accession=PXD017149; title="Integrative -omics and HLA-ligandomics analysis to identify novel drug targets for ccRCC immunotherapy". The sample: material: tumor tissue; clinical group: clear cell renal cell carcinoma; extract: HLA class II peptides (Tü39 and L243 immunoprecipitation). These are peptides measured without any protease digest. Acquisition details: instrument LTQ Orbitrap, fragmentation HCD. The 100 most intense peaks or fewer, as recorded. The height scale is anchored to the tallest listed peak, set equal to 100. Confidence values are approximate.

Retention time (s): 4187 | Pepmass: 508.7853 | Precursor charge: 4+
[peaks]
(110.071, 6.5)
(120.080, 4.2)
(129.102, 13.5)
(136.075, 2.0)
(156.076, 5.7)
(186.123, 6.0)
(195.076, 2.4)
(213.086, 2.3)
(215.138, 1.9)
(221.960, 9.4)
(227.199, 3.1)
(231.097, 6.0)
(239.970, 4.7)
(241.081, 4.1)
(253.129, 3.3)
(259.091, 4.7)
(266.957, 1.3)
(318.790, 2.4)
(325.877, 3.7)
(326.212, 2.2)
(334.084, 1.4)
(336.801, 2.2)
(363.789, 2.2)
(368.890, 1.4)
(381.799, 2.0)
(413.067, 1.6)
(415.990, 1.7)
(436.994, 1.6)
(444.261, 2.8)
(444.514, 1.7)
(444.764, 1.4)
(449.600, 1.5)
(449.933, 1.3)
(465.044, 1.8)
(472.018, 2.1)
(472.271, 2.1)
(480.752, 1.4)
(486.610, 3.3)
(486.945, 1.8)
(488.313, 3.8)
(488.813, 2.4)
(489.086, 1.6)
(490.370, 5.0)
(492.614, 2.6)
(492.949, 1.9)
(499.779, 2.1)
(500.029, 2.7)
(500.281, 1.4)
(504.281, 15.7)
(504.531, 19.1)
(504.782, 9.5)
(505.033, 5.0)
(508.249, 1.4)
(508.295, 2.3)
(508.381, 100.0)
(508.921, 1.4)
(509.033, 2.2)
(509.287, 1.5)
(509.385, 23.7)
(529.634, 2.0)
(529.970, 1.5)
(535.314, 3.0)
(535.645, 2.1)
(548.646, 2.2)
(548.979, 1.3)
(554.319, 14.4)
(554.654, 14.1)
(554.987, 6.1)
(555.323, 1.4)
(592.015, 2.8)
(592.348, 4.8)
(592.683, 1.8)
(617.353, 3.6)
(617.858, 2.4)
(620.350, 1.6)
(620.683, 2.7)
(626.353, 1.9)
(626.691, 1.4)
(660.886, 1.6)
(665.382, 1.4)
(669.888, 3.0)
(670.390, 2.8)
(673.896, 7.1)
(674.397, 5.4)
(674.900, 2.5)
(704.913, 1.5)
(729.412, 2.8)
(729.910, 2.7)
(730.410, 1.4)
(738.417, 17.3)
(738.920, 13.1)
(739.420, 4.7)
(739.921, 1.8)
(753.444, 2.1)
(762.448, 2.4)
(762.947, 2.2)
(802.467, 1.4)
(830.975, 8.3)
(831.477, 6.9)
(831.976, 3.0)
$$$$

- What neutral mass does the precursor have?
  2031.112 Da = 4 × (m/z − 1.00728).

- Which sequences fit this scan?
  EEIGKELEELRARLLPH
Estimated confidence: almost certain

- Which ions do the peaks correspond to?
  immonium H at 110.071 | y1 at 156.076 | internal GK at 186.123 | a2 at 231.097 | b2-18 at 241.081 | y2 at 253.129 | b2 at 259.091 | y8(3+) at 325.877 | y8(3+) isotope at 326.212 | y9(3+) at 368.890 | y14(4+) at 415.990 | y15(4+) at 444.261 | y15(4+) isotope at 444.514 | y15(4+) 2nd isotope at 444.764 | y11(3+) at 449.600 | y11(3+) isotope at 449.933 | y8(2+) at 488.313 | y8(2+) isotope at 488.813 | y12(3+) at 492.614 | y12(3+) isotope at 492.949 | parent-18(4+) at 504.281 | parent-17(4+) at 504.531 | parent-17(4+) isotope at 504.782 | parent-17(4+) 2nd isotope at 505.033 | y13(3+) at 535.314 | y13(3+) isotope at 535.645 | y14(3+) at 554.319 | y14(3+) isotope at 554.654 | y14(3+) 2nd isotope at 554.987 | y14(3+) 3rd isotope at 555.323 | y15(3+) at 592.015 | y15(3+) isotope at 592.348 | y15(3+) 2nd isotope at 592.683 | y10(2+) at 617.353 | y10(2+) isotope at 617.858 | b16(3+) at 626.353 | b16(3+) isotope at 626.691 | y11-17(2+) at 665.382 | y11(2+) at 673.896 | y11(2+) isotope at 674.397 | y11(2+) 2nd isotope at 674.900 | y12-18(2+) at 729.412 | y12-18(2+) isotope at 729.910 | y12-18(2+) 2nd isotope at 730.410 | y12(2+) at 738.417 | y12(2+) isotope at 738.920 | y12(2+) 2nd isotope at 739.420 | y12(2+) 3rd isotope at 739.921 | y13(2+) at 802.467 | y14(2+) at 830.975 | y14(2+) isotope at 831.477 | y14(2+) 2nd isotope at 831.976